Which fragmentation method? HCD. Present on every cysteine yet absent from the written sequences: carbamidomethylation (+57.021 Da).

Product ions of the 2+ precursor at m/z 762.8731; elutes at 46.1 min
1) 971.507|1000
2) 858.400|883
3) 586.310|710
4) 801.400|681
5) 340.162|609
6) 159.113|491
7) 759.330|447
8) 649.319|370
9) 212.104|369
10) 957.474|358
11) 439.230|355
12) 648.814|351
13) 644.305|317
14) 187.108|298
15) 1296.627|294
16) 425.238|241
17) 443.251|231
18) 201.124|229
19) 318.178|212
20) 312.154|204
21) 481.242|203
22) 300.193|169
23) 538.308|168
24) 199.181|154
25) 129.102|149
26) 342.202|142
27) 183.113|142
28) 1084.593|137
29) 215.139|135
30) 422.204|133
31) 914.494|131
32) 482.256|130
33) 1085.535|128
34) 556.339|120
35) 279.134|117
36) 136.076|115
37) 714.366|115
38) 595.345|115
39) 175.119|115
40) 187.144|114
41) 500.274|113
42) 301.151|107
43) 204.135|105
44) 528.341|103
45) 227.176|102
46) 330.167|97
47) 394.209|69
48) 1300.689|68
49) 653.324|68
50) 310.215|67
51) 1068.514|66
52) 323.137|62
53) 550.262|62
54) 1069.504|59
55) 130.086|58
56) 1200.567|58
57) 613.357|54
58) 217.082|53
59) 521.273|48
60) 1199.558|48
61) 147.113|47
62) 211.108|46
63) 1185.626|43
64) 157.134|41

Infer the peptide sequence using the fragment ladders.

Precursor record: m/z 762.8731 | charge 2+ | neutral mass 1523.732 Da.

y ions in order from the C-terminus, measured from water plus a proton (19.018):
y1 147.113: +128.095 = K
y2 204.135: +57.022 = G
y3 318.178: +114.043 = N
y4 481.242: +163.064 = Y
y5 644.305: +163.063 = Y
y6 759.330: +115.025 = D
y7 858.400: +99.070 = V
y8 957.474: +99.074 = V
y9 1085.535: +128.061 = Q
y11 1296.627: +211.092 = possibly N + P
Whole peptide (MH+) minus the last y ion: 228.11 = possibly D + L/I, or E + V, or M + P

Putting the steps together: [228.11 Da][211.092 Da]QVVDYYNGK. This is not a full sequence.

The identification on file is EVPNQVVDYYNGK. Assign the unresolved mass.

EV weighs 228.111, for the gap of 228.11.
PN weighs 211.096, for the gap of 211.092.
Calculated mass 1523.726 Da; observed 1523.732 Da.

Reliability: firm, 99%
What each peak is:
  858.400 y7+
  340.162 internal PNQ
  759.330 y6+
  649.319 y11++ 13C
  957.474 y8+
  439.230 internal VPNQ
  648.814 y11++
  644.305 y5+
  187.108 y2-NH3+
  1296.627 y11+
  201.124 a2+
  318.178 y3+
  481.242 y4+
  129.102 y1-H2O+
  422.204 b4-H2O+
  1085.535 y9+
  136.076 imm Y
  301.151 y3-NH3+
  204.135 y2+
  653.324 internal PNQVVD
  550.262 b5-H2O+
  130.086 y1-NH3+
  147.113 y1+
  211.108 b2-H2O+